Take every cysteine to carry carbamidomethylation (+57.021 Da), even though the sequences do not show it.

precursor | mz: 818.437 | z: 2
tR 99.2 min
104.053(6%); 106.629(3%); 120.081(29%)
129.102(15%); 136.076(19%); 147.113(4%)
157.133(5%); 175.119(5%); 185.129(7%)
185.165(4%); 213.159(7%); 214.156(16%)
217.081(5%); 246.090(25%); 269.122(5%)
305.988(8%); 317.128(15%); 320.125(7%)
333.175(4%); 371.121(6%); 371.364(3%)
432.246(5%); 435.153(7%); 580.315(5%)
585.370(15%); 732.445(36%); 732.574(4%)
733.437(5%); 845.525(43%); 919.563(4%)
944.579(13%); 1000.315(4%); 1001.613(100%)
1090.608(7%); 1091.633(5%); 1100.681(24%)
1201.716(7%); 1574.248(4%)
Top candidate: FGDDTVGVIFPILSR, 99%
Chemical formula: C76H118N18O22; Calculated mass: 1634.8668 Da; Intensity explained: 62%; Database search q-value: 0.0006; Species: Clostridioides difficile; Neutral mass: 1634.859 Da; Order not shown by the fragments: F1-D3, P11-S14
Interpreted peaks: 175.119 [y1], 585.370 [y5], 732.445 [y6], 845.525 [y7], 944.579 [y8], 1001.613 [y9], 1100.681 [y10], 1201.716 [y11], 320.125 [b3], 435.153 [b4], 185.165 [internal VI-CO], 213.159 [internal VI], 217.081 [internal DT], 120.081 [imm(F)]

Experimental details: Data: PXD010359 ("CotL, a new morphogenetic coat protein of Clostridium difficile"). Species sampled: Clostridioides difficile 630. The sample: strain: 630; material: spores; extract: total spore proteins, urea 8 M. Peptides were generated by digestion with trypsin. Acquired on Q Exactive HF with HCD.